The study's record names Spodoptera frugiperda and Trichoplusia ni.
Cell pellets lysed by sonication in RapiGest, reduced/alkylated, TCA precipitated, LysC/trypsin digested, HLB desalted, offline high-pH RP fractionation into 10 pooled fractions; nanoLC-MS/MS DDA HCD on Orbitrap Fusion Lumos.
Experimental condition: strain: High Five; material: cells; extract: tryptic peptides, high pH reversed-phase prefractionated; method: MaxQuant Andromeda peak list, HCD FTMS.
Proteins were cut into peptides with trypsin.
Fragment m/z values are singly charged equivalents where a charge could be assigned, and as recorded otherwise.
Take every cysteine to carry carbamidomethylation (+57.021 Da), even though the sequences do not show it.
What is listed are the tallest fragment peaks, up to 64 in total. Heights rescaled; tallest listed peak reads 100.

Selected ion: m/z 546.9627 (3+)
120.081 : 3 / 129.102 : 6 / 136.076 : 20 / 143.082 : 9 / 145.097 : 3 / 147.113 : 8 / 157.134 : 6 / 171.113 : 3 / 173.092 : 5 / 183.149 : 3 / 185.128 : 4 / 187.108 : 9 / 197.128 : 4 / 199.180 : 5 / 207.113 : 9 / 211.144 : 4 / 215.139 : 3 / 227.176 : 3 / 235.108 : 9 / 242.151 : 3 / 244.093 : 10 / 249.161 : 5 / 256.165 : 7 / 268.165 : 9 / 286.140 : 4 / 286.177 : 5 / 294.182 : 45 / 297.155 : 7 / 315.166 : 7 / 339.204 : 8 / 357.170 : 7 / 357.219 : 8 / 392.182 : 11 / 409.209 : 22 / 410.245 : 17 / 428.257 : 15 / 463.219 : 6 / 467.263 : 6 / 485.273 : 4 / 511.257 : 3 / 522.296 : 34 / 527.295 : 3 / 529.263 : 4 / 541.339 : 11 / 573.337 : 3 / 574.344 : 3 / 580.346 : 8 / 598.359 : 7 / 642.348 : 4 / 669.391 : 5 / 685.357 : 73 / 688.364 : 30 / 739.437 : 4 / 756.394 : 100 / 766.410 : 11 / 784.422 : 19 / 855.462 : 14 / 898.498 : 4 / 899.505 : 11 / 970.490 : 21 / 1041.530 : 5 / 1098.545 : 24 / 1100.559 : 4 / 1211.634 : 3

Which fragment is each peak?
756.394 y6, 685.357 y5, 294.182 y2, 522.296 y4, 1098.545 y10, 409.209 y3, 970.490 y8, 136.076 Imm-Y, 784.422 b9, 410.245 b5-H2O, 855.462 y7, 392.182 y3-NH3, 541.339 b6, 766.410 b9-H2O, 244.093 GAD internal, 268.165 ALT-H2O internal, 143.082 b2, 207.113 AY-CO internal, 235.108 AY internal, 339.204 b4-H2O, 147.113 y1, 580.346 b7-H2O, 598.359 b7, 256.165 b3, 463.219 AYID internal, 129.102 y1-H2O, 157.134 AL-CO internal, 1041.530 y9, 173.092 TA internal, 669.391 b8, 286.177 ALT internal, 286.140 ADV internal, 197.128 LT-H2O internal, 185.128 AL internal, 171.113 LG internal, 242.151 ALG internal, 145.097 TA-CO internal, 120.081 Imm-F, 1211.634 y11, 215.139 LT internal

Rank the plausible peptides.
AALTALGADVAYIDFK
Chance of being right: 0.99
Alternative assignments: none